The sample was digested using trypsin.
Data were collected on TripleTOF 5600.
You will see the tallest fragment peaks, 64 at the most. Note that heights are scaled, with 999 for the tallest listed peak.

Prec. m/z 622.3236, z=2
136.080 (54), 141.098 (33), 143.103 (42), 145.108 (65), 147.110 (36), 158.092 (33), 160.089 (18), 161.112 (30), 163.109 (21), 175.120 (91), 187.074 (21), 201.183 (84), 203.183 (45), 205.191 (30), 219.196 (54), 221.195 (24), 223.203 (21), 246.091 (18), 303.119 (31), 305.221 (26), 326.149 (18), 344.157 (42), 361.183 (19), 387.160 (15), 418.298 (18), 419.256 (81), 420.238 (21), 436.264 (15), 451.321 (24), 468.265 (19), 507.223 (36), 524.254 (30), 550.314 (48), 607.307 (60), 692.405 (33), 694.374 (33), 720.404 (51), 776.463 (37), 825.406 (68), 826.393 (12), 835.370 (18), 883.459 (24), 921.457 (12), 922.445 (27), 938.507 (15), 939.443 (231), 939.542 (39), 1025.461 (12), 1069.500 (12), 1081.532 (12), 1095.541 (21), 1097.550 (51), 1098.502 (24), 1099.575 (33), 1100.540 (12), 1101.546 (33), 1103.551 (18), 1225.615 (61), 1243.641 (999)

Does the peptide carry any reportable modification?
Yes. To be listed: an iTRAQ 8-plex tag on the N-terminus.

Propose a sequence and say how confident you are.
[iTRAQ8plex]-NMGLYGER
Certainty: 98%

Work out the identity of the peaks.
158.092 y1-NH3
175.120 y1
344.157 y3-NH3
361.183 y3
419.256 b1
507.223 y4-NH3
524.254 y4
607.307 b3
692.405 a4
720.404 b4
825.406 y7
883.459 b5
1243.641 parent

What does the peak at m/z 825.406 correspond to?
m/z 825.406 is assigned as y7, that is, the last 7 residues (MGLYGER), charge 1+.

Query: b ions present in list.
b1, b3, b4 and b5.